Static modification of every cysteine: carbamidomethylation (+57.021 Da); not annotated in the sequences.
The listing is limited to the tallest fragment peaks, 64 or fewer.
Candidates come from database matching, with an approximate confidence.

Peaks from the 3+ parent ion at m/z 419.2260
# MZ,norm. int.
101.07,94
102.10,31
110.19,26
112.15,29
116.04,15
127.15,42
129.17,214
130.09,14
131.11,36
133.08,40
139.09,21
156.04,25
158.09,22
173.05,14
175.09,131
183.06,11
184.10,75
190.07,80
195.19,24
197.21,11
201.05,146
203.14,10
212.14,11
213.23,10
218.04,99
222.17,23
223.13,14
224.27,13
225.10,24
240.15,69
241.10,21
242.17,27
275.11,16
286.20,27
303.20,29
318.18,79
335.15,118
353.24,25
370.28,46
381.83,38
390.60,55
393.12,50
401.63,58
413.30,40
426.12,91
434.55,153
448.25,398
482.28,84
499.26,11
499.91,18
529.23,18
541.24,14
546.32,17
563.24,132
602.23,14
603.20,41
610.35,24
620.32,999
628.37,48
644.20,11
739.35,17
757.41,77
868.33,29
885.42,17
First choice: KAGEEVIAGPER
Match confidence: very low
Lower-ranked matches: KLQERDYFR picked at isotope +1 [very low]
The fragments do not clearly separate these candidates.
Marked peaks (best match):
129.17  b3++
201.05  y3++
175.09  y1
101.07  a1 or b2++
240.15  b3-NH3
286.20  y2-H2O
158.09  y1-NH3

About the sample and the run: For digestion, trypsin was used. The instrument in this experiment was Orbitrap Fusion Lumos. Fragment tolerance: 0.5 m/z.